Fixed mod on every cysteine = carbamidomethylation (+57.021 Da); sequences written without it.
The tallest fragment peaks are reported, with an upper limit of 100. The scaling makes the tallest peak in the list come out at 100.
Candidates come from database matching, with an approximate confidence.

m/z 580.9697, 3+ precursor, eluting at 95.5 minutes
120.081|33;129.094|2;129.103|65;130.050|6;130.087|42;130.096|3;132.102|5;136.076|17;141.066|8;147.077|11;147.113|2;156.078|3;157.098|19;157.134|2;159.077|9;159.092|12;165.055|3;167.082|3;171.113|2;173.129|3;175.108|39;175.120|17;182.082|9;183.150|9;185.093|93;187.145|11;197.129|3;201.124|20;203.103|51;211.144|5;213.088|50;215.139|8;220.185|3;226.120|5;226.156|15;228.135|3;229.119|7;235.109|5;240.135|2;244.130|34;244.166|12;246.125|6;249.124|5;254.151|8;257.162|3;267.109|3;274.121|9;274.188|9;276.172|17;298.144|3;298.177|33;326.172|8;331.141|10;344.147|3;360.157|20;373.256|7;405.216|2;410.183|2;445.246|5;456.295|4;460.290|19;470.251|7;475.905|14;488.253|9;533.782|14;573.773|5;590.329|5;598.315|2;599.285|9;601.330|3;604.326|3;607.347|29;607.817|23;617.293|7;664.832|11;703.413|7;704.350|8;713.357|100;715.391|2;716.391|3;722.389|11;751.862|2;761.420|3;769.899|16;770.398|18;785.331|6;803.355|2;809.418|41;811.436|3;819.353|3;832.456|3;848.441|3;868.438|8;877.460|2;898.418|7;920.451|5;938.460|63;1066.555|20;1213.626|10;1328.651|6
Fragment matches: 120.081 = imm. F | 175.108 = a2 | 175.120 = y1 | 183.150 = LP-28 internal | 185.093 = b2-18 | 187.145 = TL-28 internal | 197.129 = TL-18 internal | 203.103 = b2 | 211.144 = LP internal | 213.088 = PD internal | 215.139 = TL internal | 235.109 = FS internal | 257.162 = y2-17 | 274.188 = y2 | 276.172 = FK internal | 298.177 = b3-18 | 326.172 = LPD internal | 360.157 = PDF internal | 373.256 = y3 | 405.216 = y7^2+ | 460.290 = y4 | 475.905 = y12^3+ | 488.253 = PDFK internal | 533.782 = y9^2+ | 590.329 = y5-17 | 598.315 = y10-18^2+ | 617.293 = PDFKE internal | 664.832 = y11^2+ | 704.350 = y12-18^2+ | 713.357 = y12^2+ | 722.389 = y6 | 769.899 = y13^2+ | 770.398 = y13^2+ isotope | 809.418 = y7 | 920.451 = y8-18 | 938.460 = y8 | 1066.555 = y9 | 1213.626 = y10 | 1328.651 = y11
Ranking:
* TTLPDFKESDFSVVR | high
PTMs: none
Precursor mass error: +8.2 ppm
Intensity explained: 61%
Backbone bonds with an ion: 12 of 14
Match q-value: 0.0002

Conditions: The sample was sourced from Nematostella vectensis. Three female polyps per tube frozen in liquid nitrogen, lysed in 8 M urea/400 mM ammonium bicarbonate, centrifuged, BCA assay; 10 µg protein analysed by LC-MS/MS on Q Exactive Plus, label-free quantification, technical triplicates. Sample conditions: material: whole polyps (3 females pooled); strain: North Carolina population; treatment: control (20 °C, normal conditions). Enzymatic digestion was performed using trypsin. Fragmentation type: HCD.